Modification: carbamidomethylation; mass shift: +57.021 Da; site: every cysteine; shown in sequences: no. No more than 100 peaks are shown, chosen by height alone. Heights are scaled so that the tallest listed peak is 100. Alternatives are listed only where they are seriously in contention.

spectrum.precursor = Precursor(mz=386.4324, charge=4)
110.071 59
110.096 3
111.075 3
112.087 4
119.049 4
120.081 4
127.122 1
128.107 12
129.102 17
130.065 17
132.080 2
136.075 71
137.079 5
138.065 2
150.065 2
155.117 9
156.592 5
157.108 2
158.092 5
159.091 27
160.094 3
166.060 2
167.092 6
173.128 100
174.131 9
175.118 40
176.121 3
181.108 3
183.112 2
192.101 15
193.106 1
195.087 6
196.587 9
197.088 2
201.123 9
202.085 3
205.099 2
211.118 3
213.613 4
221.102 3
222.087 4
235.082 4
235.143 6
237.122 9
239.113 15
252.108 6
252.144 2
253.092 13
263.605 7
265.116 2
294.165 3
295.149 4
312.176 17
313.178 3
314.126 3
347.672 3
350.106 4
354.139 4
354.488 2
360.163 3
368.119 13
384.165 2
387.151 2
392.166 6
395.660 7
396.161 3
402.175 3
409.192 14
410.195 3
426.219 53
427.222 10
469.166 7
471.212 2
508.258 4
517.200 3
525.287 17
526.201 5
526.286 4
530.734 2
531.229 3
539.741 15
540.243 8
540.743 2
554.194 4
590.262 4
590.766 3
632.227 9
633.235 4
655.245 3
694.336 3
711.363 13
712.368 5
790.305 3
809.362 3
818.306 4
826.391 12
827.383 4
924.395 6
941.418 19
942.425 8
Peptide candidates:
1. TVYTHDDWVNHR (99%)
Modifications: none
Calculated monoisotopic mass: 1541.7011 Da
Cleavages seen: 10 of 11
Taxon: Phaeodactylum tricornutum
Precursor neutral mass: 1541.700 Da
Ion assignments:
| m/z | ion |
|---|---|
| 110.071 | imm(H) |
| 111.075 | imm(H) 13C |
| 112.087 | imm(R-NH3) |
| 136.075 | imm(Y) |
| 137.079 | imm(Y) 13C |
| 156.592 | y2^2 |
| 157.108 | y1-H2O |
| 158.092 | y1-NH3 |
| 159.091 | imm(W) |
| 160.094 | imm(W) 13C |
| 173.128 | a2 |
| 174.131 | a2 13C |
| 175.118 | y1 |
| 176.121 | y1 13C |
| 183.112 | b2-H2O |
| 201.123 | b2 |
| 205.099 | y3-NH3^2 |
| 211.118 | internal TH-CO |
| 213.613 | y3^2 |
| 221.102 | internal TH-H2O |
| 237.122 | internal YT-CO |
| 239.113 | internal TH |
| 252.108 | internal NH |
| 253.092 | internal HD |
| 265.116 | internal YT |
| 294.165 | y2-H2O |
| 295.149 | y2-NH3 |
| 312.176 | y2 |
| 313.178 | y2 13C |
| 347.672 | y5-NH3^2 |
| 354.139 | internal THD |
| 360.163 | y8^3 |
| 368.119 | internal HDD |
| 384.165 | internal YTH-H2O |
| 402.175 | internal YTH |
| 409.192 | y3-NH3 |
| 410.195 | y3-NH3 13C |
| 426.219 | y3 |
| 427.222 | y3 13C |
| 469.166 | internal THDD |
| 471.212 | y7^2 |
| 508.258 | y4-NH3 |
| 517.200 | internal YTHD |
| 525.287 | y4 |
| 526.286 | y4 13C |
| 530.734 | y8-H2O^2 |
| 531.229 | y8-NH3^2 |
| 539.741 | y8^2 |
| 540.243 | y8^2 13C |
| 540.743 | y8^2 13C2 |
| 554.194 | internal HDDW |
| 590.262 | y9^2 |
| 590.766 | y9^2 13C |
| 694.336 | y5-NH3 |
| 711.363 | y5 |
| 712.368 | y5 13C |
| 809.362 | y6-NH3 |
| 826.391 | y6 |
| 924.395 | y7-NH3 |
| 941.418 | y7 |
| 942.425 | y7 13C |

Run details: The origin of the sample is Phaeodactylum tricornutum. The protein sample was treated with trypsin for digestion. What were the spectra measured on? Q Exactive Plus.